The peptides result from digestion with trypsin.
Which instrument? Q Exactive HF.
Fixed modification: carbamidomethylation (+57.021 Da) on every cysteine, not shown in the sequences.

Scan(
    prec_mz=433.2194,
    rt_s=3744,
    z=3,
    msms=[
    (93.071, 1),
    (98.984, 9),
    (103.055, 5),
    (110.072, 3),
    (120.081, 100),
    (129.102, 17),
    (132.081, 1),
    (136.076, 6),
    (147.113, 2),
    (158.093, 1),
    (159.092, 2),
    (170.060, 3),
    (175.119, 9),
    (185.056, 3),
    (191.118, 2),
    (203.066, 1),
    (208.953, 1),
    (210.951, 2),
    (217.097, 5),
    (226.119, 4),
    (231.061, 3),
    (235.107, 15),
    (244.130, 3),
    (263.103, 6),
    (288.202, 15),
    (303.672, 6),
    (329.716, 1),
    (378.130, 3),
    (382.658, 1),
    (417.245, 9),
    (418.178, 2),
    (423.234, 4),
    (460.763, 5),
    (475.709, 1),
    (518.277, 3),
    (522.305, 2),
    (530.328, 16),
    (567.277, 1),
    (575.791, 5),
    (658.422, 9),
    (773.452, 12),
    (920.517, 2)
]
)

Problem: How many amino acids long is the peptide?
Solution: Length: 10 residues.

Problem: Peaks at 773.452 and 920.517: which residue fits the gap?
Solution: Gap of 147.065 observed, consistent with residue mass 147.068 for phenylalanine (F).

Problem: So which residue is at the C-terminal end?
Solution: The residue is arginine (R).

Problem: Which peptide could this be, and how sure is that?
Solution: FDDFDKLEIR
How sure: 99%

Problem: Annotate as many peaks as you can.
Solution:
y1	175.119
y2	288.202
y3	417.245
y4	530.328
y5	658.422
y5(2+)	329.716
y6	773.452
y7	920.517
y7(2+)	460.763
y8(2+)	518.277
y9(2+)	575.791
b2	263.103
b3	378.130
y1-17	158.093
y9-17(2+)	567.277
a2	235.107
int. DD-28	203.066
int. DD	231.061
int. DK	244.130
F immonium	120.081

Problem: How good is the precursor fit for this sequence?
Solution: From the calculated m/z, 433.2189, an error of +1.0 ppm follows.

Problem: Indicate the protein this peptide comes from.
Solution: Methionine--tRNA ligase (metG, A0AAX1K2M5), residues 564 to 573.

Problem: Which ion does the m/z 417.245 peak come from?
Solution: That's y3 at m/z 417.245, in other words the last 3 residues (EIR), charge 1+.